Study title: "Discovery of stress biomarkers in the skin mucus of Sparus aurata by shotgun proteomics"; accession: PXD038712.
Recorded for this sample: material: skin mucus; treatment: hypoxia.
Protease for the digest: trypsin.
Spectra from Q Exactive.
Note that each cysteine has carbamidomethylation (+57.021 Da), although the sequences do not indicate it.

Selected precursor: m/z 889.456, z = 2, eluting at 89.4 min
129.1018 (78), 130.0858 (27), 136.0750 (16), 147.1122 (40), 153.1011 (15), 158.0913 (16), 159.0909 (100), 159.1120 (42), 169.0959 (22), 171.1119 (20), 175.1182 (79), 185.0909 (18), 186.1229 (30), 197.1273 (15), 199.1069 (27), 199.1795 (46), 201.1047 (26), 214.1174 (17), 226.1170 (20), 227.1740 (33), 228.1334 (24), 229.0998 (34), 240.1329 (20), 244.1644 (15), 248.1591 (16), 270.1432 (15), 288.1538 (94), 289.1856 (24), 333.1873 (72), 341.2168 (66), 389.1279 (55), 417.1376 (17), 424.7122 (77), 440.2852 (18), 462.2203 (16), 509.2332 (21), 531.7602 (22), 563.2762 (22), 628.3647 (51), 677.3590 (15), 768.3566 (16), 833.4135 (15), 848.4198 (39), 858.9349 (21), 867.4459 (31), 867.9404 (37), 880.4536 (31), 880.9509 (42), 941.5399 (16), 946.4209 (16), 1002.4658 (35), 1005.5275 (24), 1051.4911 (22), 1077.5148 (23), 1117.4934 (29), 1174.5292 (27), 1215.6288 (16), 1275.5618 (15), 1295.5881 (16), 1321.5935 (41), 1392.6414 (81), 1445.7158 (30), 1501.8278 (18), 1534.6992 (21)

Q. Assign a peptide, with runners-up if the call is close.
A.
1. ILNVFEVDRETEGTR | 0.99

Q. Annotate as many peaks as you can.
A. 175.1182 y1; 424.7122 y7++; 333.1873 y3; 341.2168 b3; 199.1795 a2; 880.9509 prec-H2O++ iso1; 1321.5935 y11-NH3; 848.4198 y7; 227.1740 b2; 880.4536 prec-H2O++; 1445.7158 b12; 1174.5292 y10-NH3; 563.2762 y5; 531.7602 y9++; 1534.6992 y13-NH3; 440.2852 b4; 158.0913 y1-NH3; 946.4209 y8-NH3; 1215.6288 b10

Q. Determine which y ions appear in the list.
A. y1, y3, y5, y7 and y9.

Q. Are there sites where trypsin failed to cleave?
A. Yes, 1; the enzyme did not cut after R9.

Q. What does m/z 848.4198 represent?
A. Ion y7 is the peak at m/z 848.4198: the last 7 residues (RETEGTR), charge 1+.

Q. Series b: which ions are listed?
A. b2, b3, b4, b10 and b12.